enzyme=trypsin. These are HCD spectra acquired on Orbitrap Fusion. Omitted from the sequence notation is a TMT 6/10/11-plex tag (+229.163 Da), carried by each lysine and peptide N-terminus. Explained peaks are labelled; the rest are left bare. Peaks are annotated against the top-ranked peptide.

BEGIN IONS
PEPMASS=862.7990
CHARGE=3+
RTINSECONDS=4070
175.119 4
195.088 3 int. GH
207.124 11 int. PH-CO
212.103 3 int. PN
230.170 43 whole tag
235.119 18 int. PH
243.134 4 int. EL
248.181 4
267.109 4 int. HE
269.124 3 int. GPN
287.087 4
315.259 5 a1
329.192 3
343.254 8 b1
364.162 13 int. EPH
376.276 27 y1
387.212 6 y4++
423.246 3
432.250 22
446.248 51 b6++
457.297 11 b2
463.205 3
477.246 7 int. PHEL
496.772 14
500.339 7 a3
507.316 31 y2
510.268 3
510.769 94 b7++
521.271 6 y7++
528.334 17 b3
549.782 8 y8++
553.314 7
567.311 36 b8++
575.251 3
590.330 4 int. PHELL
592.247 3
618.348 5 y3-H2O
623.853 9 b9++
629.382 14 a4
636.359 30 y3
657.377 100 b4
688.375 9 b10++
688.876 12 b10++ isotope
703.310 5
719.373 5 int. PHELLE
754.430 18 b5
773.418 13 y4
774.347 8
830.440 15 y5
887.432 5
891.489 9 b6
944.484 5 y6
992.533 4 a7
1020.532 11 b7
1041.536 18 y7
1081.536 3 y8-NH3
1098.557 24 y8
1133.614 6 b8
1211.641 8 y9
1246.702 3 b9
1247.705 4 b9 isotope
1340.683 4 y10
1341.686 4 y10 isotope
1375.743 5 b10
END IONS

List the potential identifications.
LNAEPHELLELGPNGHEMK (99%)

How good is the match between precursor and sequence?
Expected m/z 862.7965; deviation +2.9 ppm.